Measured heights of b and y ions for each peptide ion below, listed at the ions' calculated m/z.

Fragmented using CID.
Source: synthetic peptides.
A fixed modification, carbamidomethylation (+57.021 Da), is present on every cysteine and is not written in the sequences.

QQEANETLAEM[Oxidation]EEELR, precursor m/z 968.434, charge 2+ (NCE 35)
288.203  31 = y2
386.167  14 = b3
417.246  77 = y3
457.204  12 = b4
546.288  85 = y4
568.269  2 = y9++
571.247  15 = b5
618.792  3 = y10++
675.331  141 = y5
683.314  361 = y11++
700.290  37 = b6
740.335  46 = y12++
775.854  28 = y13++
801.337  23 = b7
822.366  328 = y6
840.375  60 = y14++
904.404  51 = y15++
914.421  99 = b8
951.409  861 = y7
985.458  29 = b9
1022.446  1000 = y8
1114.501  43 = b10
1135.530  332 = y9
1236.578  461 = y10
1261.536  24 = b11
1365.620  143 = y11
1390.579  25 = b12
1479.663  122 = y12
1519.622  16 = b13
1550.700  67 = y13
1648.664  29 = b14
1679.743  79 = y14
1761.748  28 = b15

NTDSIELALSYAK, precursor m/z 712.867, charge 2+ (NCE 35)
216.098  80 = b2
218.150  35 = y2
331.125  34 = b3
381.213  342 = y3
383.229  26 = y7++
418.157  85 = b4
468.245  830 = y4
504.292  10 = y9++
531.241  94 = b5
581.329  514 = y5
605.322  12 = y11++
652.366  497 = y6
655.846  34 = y12++
660.284  140 = b6
765.451  381 = y7
773.368  116 = b7
844.405  206 = b8
894.493  1000 = y8
957.489  397 = b9
1007.577  264 = y9
1044.521  280 = b10
1094.609  296 = y10
1207.584  18 = b11
1209.636  518 = y11
1278.621  79 = b12
1310.684  4 = y12

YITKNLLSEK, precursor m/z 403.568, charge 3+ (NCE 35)
138.581  1 = y2++
147.113  26 = y1
182.097  3 = y3++
238.639  20 = y4++
253.652  2 = b4++
276.155  9 = y2
277.155  158 = b2
295.181  10 = y5++
310.674  6 = b5++
352.203  9 = y6++
363.187  221 = y3
367.216  33 = b6++
378.202  19 = b3
416.250  20 = y7++
423.758  54 = b7++
466.774  1000 = y8++
467.274  533 = b8++
476.271  114 = y4
506.297  12 = b4
523.316  115 = y9++
531.795  7 = b9++
589.356  18 = y5
620.340  17 = b5
703.398  32 = y6
733.424  58 = b6
831.493  1 = y7
846.508  3 = b7
932.541  1 = y8
933.540  1 = b8

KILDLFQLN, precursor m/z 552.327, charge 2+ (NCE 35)
242.186  55 = b2
246.145  279 = y2
292.194  1 = b5++
355.270  252 = b3
365.729  13 = b6++
374.203  305 = y3
429.758  72 = b7++
470.297  207 = b4
486.300  308 = b8++
521.272  750 = y4
583.381  881 = b5
634.356  151 = y5
730.450  688 = b6
749.383  295 = y6
858.508  828 = b7
862.467  95 = y7
971.592  1000 = b8
975.551  7 = y8